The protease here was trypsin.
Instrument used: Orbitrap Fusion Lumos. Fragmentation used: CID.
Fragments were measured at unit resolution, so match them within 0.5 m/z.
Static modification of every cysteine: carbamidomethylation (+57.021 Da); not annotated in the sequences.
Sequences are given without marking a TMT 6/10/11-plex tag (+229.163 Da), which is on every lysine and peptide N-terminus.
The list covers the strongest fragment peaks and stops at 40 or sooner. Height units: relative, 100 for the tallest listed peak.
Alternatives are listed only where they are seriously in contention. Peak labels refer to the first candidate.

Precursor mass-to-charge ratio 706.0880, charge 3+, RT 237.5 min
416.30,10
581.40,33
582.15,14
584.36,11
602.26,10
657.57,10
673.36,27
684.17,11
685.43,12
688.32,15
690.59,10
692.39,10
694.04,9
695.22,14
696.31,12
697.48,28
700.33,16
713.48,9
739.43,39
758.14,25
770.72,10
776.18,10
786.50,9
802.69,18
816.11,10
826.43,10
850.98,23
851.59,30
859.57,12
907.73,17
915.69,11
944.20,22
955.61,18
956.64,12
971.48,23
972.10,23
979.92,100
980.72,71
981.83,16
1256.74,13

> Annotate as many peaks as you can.
- 416.30: y3+
- 581.40: y8++
- 584.36: y5-H2O+
- 602.26: y5+
- 700.33: parent-H2O+++
- 713.48: b5+
- 758.14: b10++
- 786.50: b11++
- 802.69: y12++
- 826.43: b6+
- 850.98: b12++
- 907.73: b13++
- 915.69: y14++
- 955.61: b7+
- 956.64: b7+ isotope
- 971.48: b14++

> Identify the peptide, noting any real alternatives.
  GIISLLEAMKGELQR (prob. 99%)

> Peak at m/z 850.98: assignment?
It is b12++ at m/z 850.98: the first 12 residues (GIISLLEAMKGE), charge 2+.